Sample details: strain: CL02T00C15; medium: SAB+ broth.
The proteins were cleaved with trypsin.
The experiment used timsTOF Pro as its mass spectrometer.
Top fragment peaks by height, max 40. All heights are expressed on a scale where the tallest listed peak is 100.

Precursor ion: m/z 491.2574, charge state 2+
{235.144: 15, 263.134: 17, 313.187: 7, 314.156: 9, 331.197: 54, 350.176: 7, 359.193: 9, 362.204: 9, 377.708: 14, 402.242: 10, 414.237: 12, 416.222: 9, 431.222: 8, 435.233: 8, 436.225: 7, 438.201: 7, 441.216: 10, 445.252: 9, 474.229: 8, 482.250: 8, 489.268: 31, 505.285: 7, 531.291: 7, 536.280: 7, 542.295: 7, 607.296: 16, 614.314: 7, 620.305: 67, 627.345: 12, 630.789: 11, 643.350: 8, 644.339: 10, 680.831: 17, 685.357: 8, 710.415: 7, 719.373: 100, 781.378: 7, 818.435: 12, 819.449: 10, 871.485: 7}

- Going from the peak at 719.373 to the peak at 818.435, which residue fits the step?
  The gap equals 99.062 and corresponds to valine (V), which has a residue mass of 99.068.

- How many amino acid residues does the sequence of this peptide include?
  Residues: 9.

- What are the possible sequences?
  {"YVVMSAPSK": "confident"}

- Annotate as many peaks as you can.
  235.144  a2
263.134  b2
313.187  y3-H2O
331.197  y3
362.204  b3
402.242  y4
482.250  parent-H2O++
489.268  y5
620.305  y6
719.373  y7
818.435  y8

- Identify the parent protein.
  NAD-dependent glyceraldehyde-3-phosphate dehydrogenase (gap, A0AB35CA05), residues 117 to 125.

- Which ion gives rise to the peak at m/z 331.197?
  The signal at m/z 331.197 is annotated y3: the last 3 residues (PSK), charge 1+.

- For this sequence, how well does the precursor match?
  Error +0.1 ppm vs. calculated m/z 491.2573.